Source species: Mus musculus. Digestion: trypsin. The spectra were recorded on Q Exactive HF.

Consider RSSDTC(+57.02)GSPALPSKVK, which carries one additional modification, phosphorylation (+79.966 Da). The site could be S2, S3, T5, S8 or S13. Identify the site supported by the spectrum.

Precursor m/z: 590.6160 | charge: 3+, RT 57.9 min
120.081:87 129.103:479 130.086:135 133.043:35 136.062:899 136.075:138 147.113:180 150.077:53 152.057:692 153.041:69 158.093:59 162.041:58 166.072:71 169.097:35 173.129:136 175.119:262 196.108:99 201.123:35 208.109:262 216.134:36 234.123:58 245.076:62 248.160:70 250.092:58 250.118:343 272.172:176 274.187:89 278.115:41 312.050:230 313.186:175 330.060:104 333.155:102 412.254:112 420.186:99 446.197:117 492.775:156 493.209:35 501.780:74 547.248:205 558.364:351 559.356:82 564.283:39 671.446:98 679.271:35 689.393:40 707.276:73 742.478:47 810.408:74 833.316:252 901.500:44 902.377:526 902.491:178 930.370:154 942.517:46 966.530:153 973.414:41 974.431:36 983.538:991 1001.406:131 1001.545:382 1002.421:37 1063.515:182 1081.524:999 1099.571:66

What is seen for b5+ at 547.248 and b6+ at 707.276 fits S8 and does not fit T5. What is seen for b4+ at 446.197, b5+ at 547.248 and b6+ at 707.276 fits S8 and does not fit S3. When tested against y5+ at 558.364, y6+ at 671.446 and y7+ at 742.478, the placement at S8 holds and the placement at S13 does not. The modification lies on S8, hence RSSDTC(+57.02)GS(+79.97)PALPSKVK.

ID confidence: almost certain, 99%
Ion assignments:
  129.10 y1-H2O+
  130.09 y1-NH3+
  133.04 imm. C(cam)
  147.11 y1+
  446.20 b4+
  547.25 b5+
  558.36 y5+
  671.45 y6+
  707.28 b6+
  742.48 y7+
  833.32 b8-H3PO4+
  930.37 b9-H3PO4+
  1001.41 b10-H3PO4+